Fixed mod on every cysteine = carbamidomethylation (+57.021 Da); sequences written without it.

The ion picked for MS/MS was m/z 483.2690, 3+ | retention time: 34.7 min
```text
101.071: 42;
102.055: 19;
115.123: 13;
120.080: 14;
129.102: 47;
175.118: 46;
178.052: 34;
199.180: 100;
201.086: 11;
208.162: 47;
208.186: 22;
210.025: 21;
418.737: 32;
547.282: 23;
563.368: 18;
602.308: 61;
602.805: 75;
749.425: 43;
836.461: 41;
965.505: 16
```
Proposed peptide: IIQGAESGEFLKR
Reliability: 99%
Runners-up: none close
Chemical formula: C64H106N18O20
Calculated mass: 1446.7831 Da
Intensity explained: 75%
Bond coverage: 6 of 12
Residues the ladder does not order: I1-Q3, G4-A5, G8-E9, F10-K12
Ions assigned:
- a2, 199.180
- y11-NH3²⁺, 602.805
- y11-H2O²⁺, 602.308
- y1, 175.118
- y6, 749.425
- immonium Q, 101.071
- y7, 836.461
- y7²⁺, 418.737
- y10²⁺, 547.282
- immonium E, 102.055
- y4, 563.368
- y8, 965.505
- immonium F, 120.080
- internal AE, 201.086

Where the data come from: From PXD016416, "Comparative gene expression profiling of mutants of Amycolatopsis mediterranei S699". The sample was sourced from Amycolatopsis mediterranei S699. Conditions of this sample: material: cells. Protease used: trypsin. Which instrument? Q Exactive.